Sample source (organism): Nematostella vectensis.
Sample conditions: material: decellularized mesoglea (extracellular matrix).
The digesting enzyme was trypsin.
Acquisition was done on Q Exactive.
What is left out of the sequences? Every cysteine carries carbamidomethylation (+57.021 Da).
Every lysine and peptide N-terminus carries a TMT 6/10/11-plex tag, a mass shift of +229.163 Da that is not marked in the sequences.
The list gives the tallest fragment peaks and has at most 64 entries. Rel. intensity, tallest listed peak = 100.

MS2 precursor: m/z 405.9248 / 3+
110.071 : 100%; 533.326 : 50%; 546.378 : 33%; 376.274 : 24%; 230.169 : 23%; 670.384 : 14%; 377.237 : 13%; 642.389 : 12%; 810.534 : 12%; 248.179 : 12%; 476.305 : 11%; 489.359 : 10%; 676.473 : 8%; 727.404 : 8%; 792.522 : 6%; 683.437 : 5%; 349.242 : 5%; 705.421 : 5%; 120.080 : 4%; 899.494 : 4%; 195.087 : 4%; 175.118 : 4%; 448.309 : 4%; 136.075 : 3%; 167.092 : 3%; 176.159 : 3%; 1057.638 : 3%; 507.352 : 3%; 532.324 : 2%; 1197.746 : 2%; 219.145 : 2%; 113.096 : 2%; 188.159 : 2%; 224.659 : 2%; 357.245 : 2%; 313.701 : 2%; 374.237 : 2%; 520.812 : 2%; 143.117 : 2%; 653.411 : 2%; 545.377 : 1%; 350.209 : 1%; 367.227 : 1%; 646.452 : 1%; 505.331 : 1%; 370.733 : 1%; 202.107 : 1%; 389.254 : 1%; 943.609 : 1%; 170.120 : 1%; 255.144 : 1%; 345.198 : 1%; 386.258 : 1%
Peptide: FVGHLGK 65%; else FVGHGLK 30%
Measured neutral mass: 1214.753 Da
Ion assignments (best match):
m/z 110.071: imm(H)
m/z 533.326: b3
m/z 546.378: y3
m/z 376.274: y1
m/z 230.169: intact tag
m/z 670.384: b4
m/z 377.237: b1
m/z 642.389: a4
m/z 476.305: b2
m/z 683.437: y4
m/z 349.242: a1
m/z 120.080: imm(F)
m/z 195.087: int GH
m/z 448.309: a2
m/z 167.092: int GH-CO
m/z 505.331: a3
m/z 370.733: y5 2+